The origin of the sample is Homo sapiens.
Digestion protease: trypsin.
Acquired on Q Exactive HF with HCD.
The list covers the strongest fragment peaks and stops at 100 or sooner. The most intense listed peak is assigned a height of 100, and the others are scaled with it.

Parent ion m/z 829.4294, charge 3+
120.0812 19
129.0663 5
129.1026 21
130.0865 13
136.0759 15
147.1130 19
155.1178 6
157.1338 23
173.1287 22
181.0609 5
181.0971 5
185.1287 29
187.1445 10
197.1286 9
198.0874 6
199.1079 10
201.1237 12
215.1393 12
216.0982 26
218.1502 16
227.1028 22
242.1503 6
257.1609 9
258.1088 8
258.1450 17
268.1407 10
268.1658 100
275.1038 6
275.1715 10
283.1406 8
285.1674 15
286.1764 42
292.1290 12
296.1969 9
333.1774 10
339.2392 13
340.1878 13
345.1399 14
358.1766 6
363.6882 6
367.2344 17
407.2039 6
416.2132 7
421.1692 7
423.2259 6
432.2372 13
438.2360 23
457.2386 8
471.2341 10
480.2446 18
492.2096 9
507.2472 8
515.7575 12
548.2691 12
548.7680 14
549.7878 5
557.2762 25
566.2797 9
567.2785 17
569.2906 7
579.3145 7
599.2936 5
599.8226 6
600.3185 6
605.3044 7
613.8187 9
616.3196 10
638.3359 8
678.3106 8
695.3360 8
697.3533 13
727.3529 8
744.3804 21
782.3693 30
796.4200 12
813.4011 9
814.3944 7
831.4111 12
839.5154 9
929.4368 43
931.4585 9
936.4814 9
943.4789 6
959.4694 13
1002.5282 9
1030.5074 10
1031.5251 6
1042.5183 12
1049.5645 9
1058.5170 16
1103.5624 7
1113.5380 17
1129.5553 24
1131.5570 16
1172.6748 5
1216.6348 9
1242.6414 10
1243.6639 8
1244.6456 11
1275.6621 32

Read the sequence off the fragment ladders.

Neutral mass 2485.266 Da (precursor m/z 829.4294, 3+).

Take water plus a proton (19.018) as the start and read the y series from the C-terminus:
y1 147.1130: +128.0952 = K
y2 275.1715: +128.0585 = Q
y3 438.2360: +163.0645 = Y
y4 567.2785: +129.0425 = E
y5 695.3360: +128.0575 = Q
y6 782.3693: +87.0333 = S
y7 929.4368: +147.0675 = F
y8 1042.5183: +113.0815 = L/I
y9 1129.5553: +87.0370 = S
y10 1242.6414: +113.0861 = L/I
End of the y ladder to MH+: 1243.63 = a gap of unknown composition

From the N-terminus, the b series, with one proton (1.007) as its origin:
b2 285.1674: +284.1601 = tentatively Q + R, order unknown
b3 432.2372: +147.0698 = F
b5 616.3196: +184.0824 = tentatively P + S, order unknown
b6 744.3804: +128.0608 = Q
b7 831.4111: +87.0307 = S
b8 959.4694: +128.0583 = Q
b9 1030.5074: +71.0380 = A
b10 1131.5570: +101.0496 = T
b11 1244.6456: +113.0886 = L/I

Putting the steps together: {284.1601}F{184.0824}QSQATLLSLFSQEYQK. This is not a full sequence. Leu and Ile weigh the same, so both are written L.

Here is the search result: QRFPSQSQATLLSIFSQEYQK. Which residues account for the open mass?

Gap 284.1601 -> QR (284.160)
Gap 184.0824 -> PS (184.085)
Calculated mass 2485.260 Da; observed 2485.266 Da.

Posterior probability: 0.99
Fragment assignments: int(ATL-H2O) 268.1658, y7 929.4368, int(ATL) 286.1764, y6 782.3693, int(SQ) 216.0982, b10-H2O^2 557.2762, y9 1129.5553, y3 438.2360, int(LS-CO) 173.1287, y1-H2O 129.1026, b6 744.3804, y1 147.1130, Imm-F 120.0812, y2-NH3 258.1450, b10-H2O 1113.5380, y4 567.2785, b10 1131.5570, b2 285.1674, Imm-Y 136.0759, int(SQE) 345.1399, b3 432.2372, y1-NH3 130.0865, b8 959.4694, int(LS) 201.1237, y8 1042.5183, b9^2 515.7575, int(TL) 215.1393, b7 831.4111, int(YQ) 292.1290, b11 1244.6456, b2-NH3 268.1407, b5 616.3196, y2 275.1715, y10 1242.6414, b8-H2O^2 471.2341, int(TL-CO) 187.1445, b9 1030.5074, int(TL-H2O) 197.1286, b10^2 566.2797, b11-H2O^2 613.8187, y2-H2O 257.1609, b7-H2O 813.4011, int(FSQE) 492.2096, int(QE) 258.1088, y5 695.3360, b6-NH3 727.3529, y5-NH3 678.3106, b9-NH3^2 507.2472, b7^2 416.2132, a10 1103.5624, int(QEY) 421.1692, b7-H2O^2 407.2039, b6-H2O^2 363.6882, int(SQ-H2O) 198.0874, b5-NH3 599.2936